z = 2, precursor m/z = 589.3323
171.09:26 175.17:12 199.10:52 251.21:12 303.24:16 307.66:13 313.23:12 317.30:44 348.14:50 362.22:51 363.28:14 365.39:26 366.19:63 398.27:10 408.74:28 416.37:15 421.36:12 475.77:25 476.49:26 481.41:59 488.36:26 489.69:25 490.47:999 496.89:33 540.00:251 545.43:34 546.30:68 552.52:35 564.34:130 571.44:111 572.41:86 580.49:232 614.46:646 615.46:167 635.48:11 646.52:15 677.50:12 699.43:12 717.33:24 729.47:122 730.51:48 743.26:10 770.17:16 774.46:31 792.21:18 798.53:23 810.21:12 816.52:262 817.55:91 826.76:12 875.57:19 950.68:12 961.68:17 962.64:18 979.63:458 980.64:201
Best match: VVYSDPTLKR
Estimated probability: 99%
Not ruled out: none close
Modified residues: none
Calculated mass: 1176.6503 Da
Intensity explained: 82%
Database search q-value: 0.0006
Protein: Aminopeptidase PepS (pepS, A0A0H3K9D2)
Protein positions: 60-69
Protein's organism: Staphylococcus aureus
Order taken from the database: P6-T7
Assigned peaks:
175.17: y1
303.24: y2
416.37: y3
614.46: y5
729.47: y6
365.39: y6²⁺
816.52: y7
408.74: y7²⁺
979.63: y8
490.47: y8²⁺
540.00: y9²⁺
199.10: b2
362.22: b3
564.34: b5
798.53: y7-H2O
481.41: y8-H2O²⁺
546.30: b5-H2O
171.09: a2
580.49: precursor-H2O²⁺
363.28: b3 13C
615.46: y5 13C
730.51: y6 13C
817.55: y7 13C
980.64: y8 13C

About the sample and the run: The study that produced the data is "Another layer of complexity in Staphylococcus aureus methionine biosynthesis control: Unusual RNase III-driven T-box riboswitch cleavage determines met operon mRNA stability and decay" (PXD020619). The sample derives from Staphylococcus aureus subsp. aureus str. Newman. Sample details: strain: Newman; material: cells; medium: chemically defined medium without methionine; treatment: methionine addition after methionine deprivation; dose: 10 mM methionine. The peptides come from proteins digested with trypsin. Low-resolution MS/MS; allow 0.5 m/z on fragment masses.